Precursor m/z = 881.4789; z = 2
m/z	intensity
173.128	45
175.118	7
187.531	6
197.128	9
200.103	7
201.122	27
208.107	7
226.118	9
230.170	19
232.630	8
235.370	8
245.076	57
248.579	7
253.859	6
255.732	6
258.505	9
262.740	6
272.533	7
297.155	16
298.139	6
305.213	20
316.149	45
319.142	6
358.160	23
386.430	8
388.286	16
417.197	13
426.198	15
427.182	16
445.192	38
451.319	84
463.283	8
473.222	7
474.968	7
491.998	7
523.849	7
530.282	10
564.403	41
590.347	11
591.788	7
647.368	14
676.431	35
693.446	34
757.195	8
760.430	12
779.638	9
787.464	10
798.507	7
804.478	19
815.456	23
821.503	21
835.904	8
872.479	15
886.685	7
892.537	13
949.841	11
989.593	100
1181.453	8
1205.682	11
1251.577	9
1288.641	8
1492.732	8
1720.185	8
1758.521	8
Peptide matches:
1. SLDEISQPAQELK(+304.21) [secure, 99%]
Molecular formula: C70[13C]7H129N17[15N]2O27; Precursor mass error: -2.7 ppm; Matched intensity: 62%; Source protein: Collagen alpha-3(VI) chain (COL6A3, P12111); Location: 561-573; Protein's organism: Homo sapiens
Assigned peaks: {"451.319": "y1", "564.403": "y2", "693.446": "y3", "821.503": "y4", "892.537": "y5", "989.593": "y6", "201.122": "b2", "316.149": "b3", "445.192": "b4", "804.478": "y4-NH3", "298.139": "b3-H2O", "427.182": "b4-H2O", "173.128": "a2", "417.197": "a4", "872.479": "precursor-H2O^2", "200.103": "internal AQ", "226.118": "internal QP", "245.076": "internal DE", "297.155": "internal QPA", "358.160": "internal LDE", "426.198": "internal PAQE", "305.213": "cleaved tag"}

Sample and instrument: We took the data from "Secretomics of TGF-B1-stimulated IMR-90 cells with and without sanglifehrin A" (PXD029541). Organism: Homo sapiens. The study asks whether the natural product sanglifehrin A, which targets the collagen chaperone cyclophilin B, reduces collagen secretion by activated myofibroblasts. The secreted proteins of TGF-beta1-stimulated IMR-90 lung fibroblasts, with and without sanglifehrin A, were profiled by TMT-labelled quantitative proteomics. Each run holds a fraction of one multiplexed pool. The sample: strain: IMR-90; material: lung fibroblast culture supernatant (secretome); method: TMT multiplexed, Orbitrap Fusion Lumos; extract: tryptic peptides. Protein digestion was performed with trypsin.